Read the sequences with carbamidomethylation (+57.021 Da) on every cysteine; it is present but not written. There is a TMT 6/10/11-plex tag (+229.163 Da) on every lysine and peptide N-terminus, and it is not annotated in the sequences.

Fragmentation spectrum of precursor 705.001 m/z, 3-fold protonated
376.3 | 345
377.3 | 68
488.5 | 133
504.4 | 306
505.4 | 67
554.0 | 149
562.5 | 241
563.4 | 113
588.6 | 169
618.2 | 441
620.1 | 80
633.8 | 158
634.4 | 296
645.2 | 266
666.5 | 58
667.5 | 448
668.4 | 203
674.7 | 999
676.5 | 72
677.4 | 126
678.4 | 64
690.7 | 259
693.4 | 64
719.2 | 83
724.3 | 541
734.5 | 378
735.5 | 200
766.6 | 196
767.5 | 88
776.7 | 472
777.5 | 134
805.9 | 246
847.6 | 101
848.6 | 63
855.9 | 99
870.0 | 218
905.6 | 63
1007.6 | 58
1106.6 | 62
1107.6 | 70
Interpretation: HDFCWMCLGDWK
Chance of being right: 0.99
Other contenders: none close
Modified residues: only the fixed ones; Molecular formula: C90[13C]8H139N21[15N]2O23S3; Theoretical neutral mass: 2111.9785 Da; Backbone bonds with an ion: 7 of 11; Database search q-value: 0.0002; Protein match: E3 ubiquitin-protein ligase ARIH2 (ARIH2, O95376); Protein positions: 320-331
Annotation:
376.3 | 345 y1
377.3 | 68 y1 isotope
488.5 | 133 b5++
504.4 | 306 y6++
505.4 | 67 none
554.0 | 149 b6++
562.5 | 241 y2
563.4 | 113 y2 isotope
588.6 | 169 none
618.2 | 441 none
620.1 | 80 none
633.8 | 158 b7++
634.4 | 296 none
645.2 | 266 none
666.5 | 58 none
667.5 | 448 none
668.4 | 203 none
674.7 | 999 none
676.5 | 72 none
677.4 | 126 y3
678.4 | 64 y3 isotope
690.7 | 259 b8++
693.4 | 64 none
719.2 | 83 b9++
724.3 | 541 none
734.5 | 378 y4
735.5 | 200 y4 isotope
766.6 | 196 none
767.5 | 88 none
776.7 | 472 b10++
777.5 | 134 none
805.9 | 246 none
847.6 | 101 y5
848.6 | 63 y5 isotope
855.9 | 99 none
870.0 | 218 none
905.6 | 63 none
1007.6 | 58 y6
1106.6 | 62 b6
1107.6 | 70 none

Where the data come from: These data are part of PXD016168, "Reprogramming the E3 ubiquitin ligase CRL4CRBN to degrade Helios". Biological source: Homo sapiens. Experimental condition: run type: fraction series; strain: Jurkat; material: cells; health: T-cell acute lymphoblastic leukemia cell line; time: 4 hours; tmt channels: vehicle (DMSO) x3, ALV1 1 µM, ALV2 1 µM; fraction: 16. Protein digestion was performed with trypsin. Run on Orbitrap Fusion Lumos, fragmented with CID. Fragment masses are of low resolution, good to about 0.5 m/z.